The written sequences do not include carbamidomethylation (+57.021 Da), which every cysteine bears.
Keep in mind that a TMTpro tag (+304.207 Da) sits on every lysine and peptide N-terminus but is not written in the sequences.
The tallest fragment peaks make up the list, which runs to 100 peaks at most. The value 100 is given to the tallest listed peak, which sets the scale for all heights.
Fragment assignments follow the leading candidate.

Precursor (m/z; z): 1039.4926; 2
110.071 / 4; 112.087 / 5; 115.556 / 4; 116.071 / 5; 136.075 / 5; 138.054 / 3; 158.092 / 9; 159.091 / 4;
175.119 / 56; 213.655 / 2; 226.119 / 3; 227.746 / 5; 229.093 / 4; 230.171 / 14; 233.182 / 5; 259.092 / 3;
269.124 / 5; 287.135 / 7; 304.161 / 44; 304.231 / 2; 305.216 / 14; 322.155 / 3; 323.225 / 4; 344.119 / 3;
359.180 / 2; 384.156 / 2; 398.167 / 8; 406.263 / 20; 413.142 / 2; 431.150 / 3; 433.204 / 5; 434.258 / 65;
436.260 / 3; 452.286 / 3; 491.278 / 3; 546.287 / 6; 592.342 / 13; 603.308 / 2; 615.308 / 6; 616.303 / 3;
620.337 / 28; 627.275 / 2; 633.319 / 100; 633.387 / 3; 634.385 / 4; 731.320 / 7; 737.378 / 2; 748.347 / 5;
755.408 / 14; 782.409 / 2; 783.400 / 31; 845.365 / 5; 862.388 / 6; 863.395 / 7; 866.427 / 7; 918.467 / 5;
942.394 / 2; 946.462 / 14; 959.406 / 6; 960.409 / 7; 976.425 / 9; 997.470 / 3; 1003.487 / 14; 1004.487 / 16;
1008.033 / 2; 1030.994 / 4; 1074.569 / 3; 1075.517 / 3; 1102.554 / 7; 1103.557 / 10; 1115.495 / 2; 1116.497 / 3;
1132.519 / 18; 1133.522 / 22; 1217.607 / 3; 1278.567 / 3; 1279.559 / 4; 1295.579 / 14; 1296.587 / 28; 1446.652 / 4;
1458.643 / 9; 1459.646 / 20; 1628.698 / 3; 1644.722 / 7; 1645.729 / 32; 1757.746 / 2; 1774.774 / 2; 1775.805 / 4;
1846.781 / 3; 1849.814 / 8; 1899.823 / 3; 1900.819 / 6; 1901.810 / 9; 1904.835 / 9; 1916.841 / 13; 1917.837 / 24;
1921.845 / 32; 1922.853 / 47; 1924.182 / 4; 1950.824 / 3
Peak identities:
175.119 → y1
304.161 → y2
433.204 → y3
546.287 → y4
633.319 → y5
748.347 → y6
862.388 → y7
976.425 → y8
1132.519 → y10
1295.579 → y11
1458.643 → y12
1644.722 → y13
434.258 → b1
620.337 → b2
783.400 → b3
946.462 → b4
1003.487 → b5
1102.554 → b6
158.092 → y1-17
287.135 → y2-17
615.308 → y5-18
731.320 → y6-17
845.365 → y7-17
959.406 → y8-17
1115.495 → y10-17
1278.567 → y11-17
406.263 → a1
592.342 → a2
755.408 → a3
918.467 → a4
229.093 → NN internal
259.092 → EE internal
344.119 → NND internal
384.156 → YYG internal
431.150 → NNDS internal
112.087 → immonium R-17
136.075 → immonium Y
159.091 → immonium W
305.216 → intact tag
960.409 → y8-17 iso1
1004.487 → b5 iso1
1116.497 → y10-17 iso1
1133.522 → y10 iso1
Proposed peptide: EWYYGVNNDSLEER (near certain)
Modified residues: only the fixed ones
Molecular formula: C86[13C]7H133N21[15N]2O31
Share of listed intensity explained: 61%
From protein: Protein kintoun (DNAAF2, Q9NVR5)
Residues: 610-623
Residues the ladder does not order: none

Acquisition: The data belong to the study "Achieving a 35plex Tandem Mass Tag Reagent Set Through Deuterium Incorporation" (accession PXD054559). Biological source: Homo sapiens. The sample: material: cells. The peptides result from digestion with trypsin. Fragmentation technique: HCD.